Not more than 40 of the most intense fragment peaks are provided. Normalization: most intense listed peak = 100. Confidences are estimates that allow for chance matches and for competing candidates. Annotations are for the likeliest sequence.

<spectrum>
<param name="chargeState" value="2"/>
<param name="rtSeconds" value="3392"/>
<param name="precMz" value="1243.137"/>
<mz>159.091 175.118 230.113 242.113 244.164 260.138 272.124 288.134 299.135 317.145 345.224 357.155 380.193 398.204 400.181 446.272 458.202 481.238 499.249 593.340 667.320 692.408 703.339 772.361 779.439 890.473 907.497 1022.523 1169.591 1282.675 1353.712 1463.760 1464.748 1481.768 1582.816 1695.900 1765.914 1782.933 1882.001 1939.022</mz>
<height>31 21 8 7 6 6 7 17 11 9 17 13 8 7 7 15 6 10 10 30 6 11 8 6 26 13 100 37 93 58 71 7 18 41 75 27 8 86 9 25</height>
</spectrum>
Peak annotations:
| m/z | ion |
|---|---|
| 175.118 | y(1) |
| 345.224 | y(3) |
| 446.272 | y(4) |
| 593.340 | y(5) |
| 692.408 | y(6) |
| 779.439 | y(7) |
| 907.497 | y(8) |
| 1022.523 | y(9) |
| 1169.591 | y(10) |
| 1282.675 | y(11) |
| 1353.712 | y(12) |
| 1481.768 | y(13) |
| 1582.816 | y(14) |
| 1695.900 | y(15) |
| 1782.933 | y(16) |
| 1882.001 | y(17) |
| 1939.022 | y(18) |
| 288.134 | b(2) |
| 703.339 | b(7) |
| 1463.760 | b(14) |
| 890.473 | y(8)-NH3 |
| 1464.748 | y(13)-NH3 |
| 1765.914 | y(16)-NH3 |
| 357.155 | b(3)-H2O |
| 458.202 | b(4)-H2O |
| 772.361 | b(8)-H2O |
| 260.138 | a(2) |
| 230.113 | internal TQ |
| 317.145 | internal STAG |
| 159.091 | W immonium |
Putative peptide: WTSTAGVSLTQAIFDQSVFTGLR
Match probability: 99%
Modified residues: none
Molecular formula: C112H173N29O35
Calculated monoisotopic mass: 2484.2649 Da
Bonds covered: 18 of 22

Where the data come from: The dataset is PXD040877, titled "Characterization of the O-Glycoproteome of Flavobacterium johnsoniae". Source species: Flavobacterium johnsoniae UW101. Enzyme used for proteolysis: trypsin. MS used: Orbitrap Fusion Lumos.